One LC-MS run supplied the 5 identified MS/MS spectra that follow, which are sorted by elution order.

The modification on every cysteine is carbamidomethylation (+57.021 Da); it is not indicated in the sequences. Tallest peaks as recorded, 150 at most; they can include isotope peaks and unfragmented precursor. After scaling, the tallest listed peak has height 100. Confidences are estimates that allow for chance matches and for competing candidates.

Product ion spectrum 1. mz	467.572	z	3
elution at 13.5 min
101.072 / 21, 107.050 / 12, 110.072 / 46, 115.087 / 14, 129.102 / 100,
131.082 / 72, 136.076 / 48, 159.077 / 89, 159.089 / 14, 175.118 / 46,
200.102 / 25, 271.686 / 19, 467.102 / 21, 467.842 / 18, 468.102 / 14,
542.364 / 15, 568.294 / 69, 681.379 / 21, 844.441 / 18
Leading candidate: SAAQQAYIGAGHAR (probable)
Fragment annotation: 175.118 = y1+ | 568.294 = y6+ | 681.379 = y7+ | 844.441 = y8+ | 159.077 = b2+ | 131.082 = a2+ | 200.102 = int. AQ | 101.072 = immonium Q | 110.072 = immonium H | 136.076 = immonium Y

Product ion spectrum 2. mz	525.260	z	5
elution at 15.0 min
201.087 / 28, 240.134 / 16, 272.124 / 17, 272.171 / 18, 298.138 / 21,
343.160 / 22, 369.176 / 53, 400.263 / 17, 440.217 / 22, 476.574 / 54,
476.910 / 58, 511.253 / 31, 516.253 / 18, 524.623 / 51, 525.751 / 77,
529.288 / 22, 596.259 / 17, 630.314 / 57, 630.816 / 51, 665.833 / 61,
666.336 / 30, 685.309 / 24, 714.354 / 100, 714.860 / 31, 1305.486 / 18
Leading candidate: APEAASSAPAAEAAPASDDGEEVKKPR (probable)
Fragment annotation: 272.171 = y2+ | 400.263 = y3+ | 529.288 = y9++ | 630.314 = y11++ | 665.833 = y12++ | 714.354 = y13++ | 476.574 = y13+++ | 298.138 = b3+ | 369.176 = b4+ | 440.217 = b5+ | 685.309 = b8+ | 596.259 = b7-H2O+ | 201.087 = int. EA | 240.134 = int. APA | 272.124 = int. EAA | 343.160 = int. SSAP | 511.253 = int. PAAEAA | 476.910 = y13+++ isotope | 630.816 = y11++ isotope | 666.336 = y12++ isotope | 714.860 = y13++ isotope

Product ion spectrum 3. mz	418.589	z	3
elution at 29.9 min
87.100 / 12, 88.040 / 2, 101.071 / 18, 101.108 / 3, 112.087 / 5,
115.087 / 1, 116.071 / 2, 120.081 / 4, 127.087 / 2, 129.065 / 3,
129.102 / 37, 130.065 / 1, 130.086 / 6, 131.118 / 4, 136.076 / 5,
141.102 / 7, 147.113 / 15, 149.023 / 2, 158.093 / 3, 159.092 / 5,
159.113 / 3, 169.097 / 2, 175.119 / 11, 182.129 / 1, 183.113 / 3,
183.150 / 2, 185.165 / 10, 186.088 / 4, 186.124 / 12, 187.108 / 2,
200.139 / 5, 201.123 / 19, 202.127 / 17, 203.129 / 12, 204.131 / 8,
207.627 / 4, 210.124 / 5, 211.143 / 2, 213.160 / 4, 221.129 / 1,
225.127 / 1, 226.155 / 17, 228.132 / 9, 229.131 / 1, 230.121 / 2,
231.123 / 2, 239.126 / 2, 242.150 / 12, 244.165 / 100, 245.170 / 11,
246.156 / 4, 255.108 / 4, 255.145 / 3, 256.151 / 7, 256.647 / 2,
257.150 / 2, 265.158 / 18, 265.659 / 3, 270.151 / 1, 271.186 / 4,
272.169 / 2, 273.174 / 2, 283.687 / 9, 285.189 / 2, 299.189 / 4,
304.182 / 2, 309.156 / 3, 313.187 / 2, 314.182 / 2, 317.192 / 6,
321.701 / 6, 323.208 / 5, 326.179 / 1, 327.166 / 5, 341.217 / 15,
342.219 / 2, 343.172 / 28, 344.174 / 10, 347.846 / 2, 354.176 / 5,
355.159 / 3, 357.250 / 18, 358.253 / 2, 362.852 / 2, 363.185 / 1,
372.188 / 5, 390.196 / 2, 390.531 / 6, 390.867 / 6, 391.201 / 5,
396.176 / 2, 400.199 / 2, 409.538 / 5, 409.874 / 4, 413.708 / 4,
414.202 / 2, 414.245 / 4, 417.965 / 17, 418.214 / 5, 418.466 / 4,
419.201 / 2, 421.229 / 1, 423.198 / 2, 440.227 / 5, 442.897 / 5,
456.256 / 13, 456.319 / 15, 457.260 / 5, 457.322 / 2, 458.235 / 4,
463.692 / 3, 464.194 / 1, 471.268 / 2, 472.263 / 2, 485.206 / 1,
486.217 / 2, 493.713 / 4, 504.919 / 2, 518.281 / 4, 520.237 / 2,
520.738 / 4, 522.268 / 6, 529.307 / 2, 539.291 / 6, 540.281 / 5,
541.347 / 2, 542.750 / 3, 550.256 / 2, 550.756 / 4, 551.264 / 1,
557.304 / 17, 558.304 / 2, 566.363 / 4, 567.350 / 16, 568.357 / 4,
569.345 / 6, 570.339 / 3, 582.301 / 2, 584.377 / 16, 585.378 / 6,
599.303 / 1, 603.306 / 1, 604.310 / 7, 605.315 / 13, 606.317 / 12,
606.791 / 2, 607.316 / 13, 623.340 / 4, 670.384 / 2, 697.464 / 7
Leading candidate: GKQGSVLQVLPK (confident)
Fragment annotation: 147.113 = y1+ | 244.165 = y2+ | 357.250 = y3+ | 456.319 = y4+ | 584.377 = y5+ | 697.464 = y6+ | 186.124 = b2+ | 314.182 = b3+ | 458.235 = b5+ | 557.304 = b6+ | 670.384 = b7+ | 129.102 = y1-H2O+ | 130.086 = y1-NH3+ | 226.155 = y2-H2O+ | 567.350 = y5-NH3+ | 169.097 = b2-NH3+ | 354.176 = b4-NH3+ | 440.227 = b5-H2O+ | 539.291 = b6-H2O+ | 540.281 = b6-NH3+ | 270.151 = b6-H2O++ | 529.307 = a6+ | 341.217 = int. VLQ | 372.188 = int. QGSV | 101.071 = immonium Q | 101.108 = immonium K | 245.170 = y2+ isotope | 342.219 = int. VLQ isotope | 358.253 = y3+ isotope | 457.322 = y4+ isotope | 558.304 = b6+ isotope | 568.357 = y5-NH3+ isotope | 585.378 = y5+ isotope

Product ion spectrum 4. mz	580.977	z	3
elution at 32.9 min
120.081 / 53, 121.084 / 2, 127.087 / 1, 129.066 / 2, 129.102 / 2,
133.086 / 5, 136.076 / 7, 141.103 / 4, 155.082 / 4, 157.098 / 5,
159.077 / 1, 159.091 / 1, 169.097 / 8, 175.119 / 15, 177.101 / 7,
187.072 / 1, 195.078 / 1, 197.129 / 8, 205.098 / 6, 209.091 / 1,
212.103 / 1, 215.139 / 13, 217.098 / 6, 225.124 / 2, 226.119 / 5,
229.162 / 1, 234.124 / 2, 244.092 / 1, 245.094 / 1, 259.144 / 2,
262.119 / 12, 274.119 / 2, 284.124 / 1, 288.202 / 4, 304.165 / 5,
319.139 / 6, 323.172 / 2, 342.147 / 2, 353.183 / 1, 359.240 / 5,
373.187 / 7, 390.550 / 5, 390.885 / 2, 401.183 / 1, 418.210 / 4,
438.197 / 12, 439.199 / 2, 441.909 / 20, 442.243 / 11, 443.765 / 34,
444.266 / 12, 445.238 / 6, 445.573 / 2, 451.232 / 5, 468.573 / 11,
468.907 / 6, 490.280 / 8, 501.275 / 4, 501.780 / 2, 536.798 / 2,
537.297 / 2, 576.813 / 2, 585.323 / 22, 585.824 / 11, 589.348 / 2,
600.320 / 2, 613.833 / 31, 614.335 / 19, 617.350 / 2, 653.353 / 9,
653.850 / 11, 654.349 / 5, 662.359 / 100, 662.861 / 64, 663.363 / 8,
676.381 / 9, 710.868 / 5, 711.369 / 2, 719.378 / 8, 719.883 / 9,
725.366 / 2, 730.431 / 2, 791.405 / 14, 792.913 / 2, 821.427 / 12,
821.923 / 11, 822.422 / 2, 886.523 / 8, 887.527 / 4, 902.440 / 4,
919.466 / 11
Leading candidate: VGFNPGPADGVIGAGTRR (confident)
Fragment annotation: 175.119 = y1+ | 617.350 = y6+ | 730.431 = y7+ | 886.523 = y9+ | 443.765 = y9++ | 501.275 = y10++ | 536.798 = y11++ | 585.323 = y12++ | 613.833 = y13++ | 662.359 = y14++ | 719.378 = y15++ | 792.913 = y16++ | 821.427 = y17++ | 157.098 = b2+ | 304.165 = b3+ | 418.210 = b4+ | 600.320 = y6-NH3+ | 576.813 = y12-NH3++ | 653.353 = y14-H2O++ | 653.850 = y14-NH3++ | 710.868 = y15-NH3++ | 401.183 = b4-NH3+ | 129.102 = a2+ | 127.087 = int. PG-CO | 129.066 = int. GA | 141.103 = int. PA-CO | 155.082 = int. PG | 159.077 = int. GT | 169.097 = int. PA | 177.101 = int. GF-CO | 187.072 = int. AD | 205.098 = int. GF | 212.103 = int. NP | 226.119 = int. GPA | 234.124 = int. FN-CO | 244.092 = int. ADG | 262.119 = int. FN | 284.124 = int. PAD | 319.139 = int. GFN | 323.172 = int. PGPA | 438.197 = int. PGPAD | 120.081 = immonium F | 121.084 = immonium F isotope | 439.199 = int. PGPAD isotope | 444.266 = y9++ isotope | 501.780 = y10++ isotope | 537.297 = y11++ isotope | 585.824 = y12++ isotope | 614.335 = y13++ isotope | 654.349 = y14-NH3++ isotope | 662.861 = y14++ isotope | 663.363 = y14++ 2nd isotope | 711.369 = y15-NH3++ isotope | 719.883 = y15++ isotope | 821.923 = y17++ isotope | 822.422 = y17++ 2nd isotope | 887.527 = y9+ isotope

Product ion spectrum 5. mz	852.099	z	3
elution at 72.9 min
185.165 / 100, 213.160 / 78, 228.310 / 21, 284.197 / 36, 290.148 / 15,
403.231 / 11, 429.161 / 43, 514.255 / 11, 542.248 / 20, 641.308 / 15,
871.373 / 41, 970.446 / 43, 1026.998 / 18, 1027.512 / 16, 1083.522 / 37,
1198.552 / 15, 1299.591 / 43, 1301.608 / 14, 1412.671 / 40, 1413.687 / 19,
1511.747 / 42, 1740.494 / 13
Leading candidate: LVAAFPDSEIVLTDLVGDNDHWK (probable)
Fragment annotation: 871.373 = y7+ | 970.446 = y8+ | 1083.522 = y9+ | 1198.552 = y10+ | 1299.591 = y11+ | 1412.671 = y12+ | 1511.747 = y13+ | 1026.998 = y18++ | 213.160 = b2+ | 284.197 = b3+ | 185.165 = a2+ | 290.148 = int. AAF | 429.161 = int. PDSE | 542.248 = int. PDSEI

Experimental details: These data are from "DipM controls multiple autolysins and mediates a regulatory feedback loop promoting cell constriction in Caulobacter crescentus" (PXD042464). Organism(s): Caulobacter vibrioides. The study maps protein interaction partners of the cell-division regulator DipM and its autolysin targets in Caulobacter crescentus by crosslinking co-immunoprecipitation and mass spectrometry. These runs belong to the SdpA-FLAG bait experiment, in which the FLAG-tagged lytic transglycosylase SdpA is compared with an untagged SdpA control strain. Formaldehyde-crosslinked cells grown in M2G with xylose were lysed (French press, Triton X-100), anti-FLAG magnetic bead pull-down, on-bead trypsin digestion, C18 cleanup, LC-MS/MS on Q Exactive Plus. The sample: strain: NA1000 derivative; material: cells; extract: anti-FLAG co-immunoprecipitation after formaldehyde crosslinking. The protease here was trypsin. Fragment spectra were generated by HCD and measured on Q Exactive Plus.